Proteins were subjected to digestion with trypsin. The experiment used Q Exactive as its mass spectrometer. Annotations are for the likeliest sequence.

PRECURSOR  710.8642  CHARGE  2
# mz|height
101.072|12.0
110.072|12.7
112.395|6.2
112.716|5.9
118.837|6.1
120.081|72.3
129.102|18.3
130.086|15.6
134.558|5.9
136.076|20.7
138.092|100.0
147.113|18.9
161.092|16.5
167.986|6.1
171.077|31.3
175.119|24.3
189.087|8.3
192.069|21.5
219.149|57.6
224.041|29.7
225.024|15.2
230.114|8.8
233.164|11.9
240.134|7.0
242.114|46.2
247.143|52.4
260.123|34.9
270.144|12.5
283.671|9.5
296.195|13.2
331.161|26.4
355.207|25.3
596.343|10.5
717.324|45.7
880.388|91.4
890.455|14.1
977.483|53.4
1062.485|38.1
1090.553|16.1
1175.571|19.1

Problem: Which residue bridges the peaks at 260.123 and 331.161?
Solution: For a gap of 71.038, the match is alanine (A), with residue mass 71.037.

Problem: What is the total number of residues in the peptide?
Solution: Peptide length = 13 residues.

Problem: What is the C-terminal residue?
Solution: K, lysine.

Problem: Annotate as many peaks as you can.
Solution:
* 147.11 = y1 +K
* 355.21 = y3 +HA
* 596.34 = y5 +LQ
* 890.46 = y7 +YM
* 977.48 = y8 +S
* 1090.55 = y9 +L
* 189.09 = b2 +TS
* 260.12 = b3 +A
* 331.16 = b4 +A
* 129.10 = y1-H2O
* 130.09 = y1-NH3
* 171.08 = b2-H2O
* 242.11 = b3-H2O
* 161.09 = a2
* 230.11 = int(SAA)
* 101.07 = Imm-Q
* 110.07 = Imm-H
* 136.08 = Imm-Y

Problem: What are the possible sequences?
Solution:
#1 TSAALSYMLQHAK, probability 99%

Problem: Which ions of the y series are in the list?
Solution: y1, y3, y5, y7, y8 and y9.

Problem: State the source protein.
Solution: L-asparaginase 1 (ansA, P26900), residues 91 to 103.

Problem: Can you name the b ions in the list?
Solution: b2, b3 and b4.

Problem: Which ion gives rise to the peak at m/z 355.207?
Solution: The m/z 355.207 peak is y3, meaning the last 3 residues (HAK), charge 1+.